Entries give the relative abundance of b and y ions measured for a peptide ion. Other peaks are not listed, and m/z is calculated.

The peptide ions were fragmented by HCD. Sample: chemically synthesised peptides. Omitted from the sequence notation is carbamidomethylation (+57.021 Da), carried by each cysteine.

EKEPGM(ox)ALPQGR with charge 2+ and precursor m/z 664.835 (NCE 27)
ion 175.1190: 2.0 [y1]
ion 232.1404: 3.4 [y2]
ion 258.1448: 12.5 [b2]
ion 360.1990: 1.4 [y3]
ion 387.1874: 66.0 [b3]
ion 423.2185: 1.0 [y8++]
ion 457.2518: 46.3 [y4]
ion 471.7449: 43.4 [y9++]
ion 536.2662: 8.5 [y10++]
ion 541.2617: 0.8 [b5]
ion 570.3358: 7.1 [y5]
ion 600.3137: 8.8 [y11++]
ion 641.3729: 10.9 [y6]
ion 688.2971: 1.6 [b6]
ion 759.3342: 1.2 [b7]
ion 788.4083: 1.6 [y7]
ion 845.4298: 5.5 [y8]
ion 872.4182: 6.9 [b8]
ion 942.4825: 100.0 [y9]
ion 969.4710: 0.9 [b9]
ion 1071.5251: 19.7 [y10]

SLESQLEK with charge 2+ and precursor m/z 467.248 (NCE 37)
ion 147.1128: 41.8 [y1]
ion 201.1234: 82.4 [b2]
ion 259.1526: 5.4 [y4++]
ion 276.1554: 56.8 [y2]
ion 330.1660: 6.1 [b3]
ion 389.2395: 66.7 [y3]
ion 417.1980: 0.7 [b4]
ion 517.2980: 12.2 [y4]
ion 604.3301: 71.7 [y5]
ion 733.3727: 100.0 [y6]
ion 846.4567: 3.2 [y7]

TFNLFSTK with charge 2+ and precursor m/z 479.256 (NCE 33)
ion 147.1128: 21.2 [y1]
ion 248.1605: 13.5 [y2]
ion 249.1234: 26.2 [b2]
ion 335.1925: 37.3 [y3]
ion 363.1663: 7.4 [b3]
ion 482.2609: 40.7 [y4]
ion 595.3450: 21.7 [y5]
ion 709.3879: 100.0 [y6]
ion 856.4564: 15.6 [y7]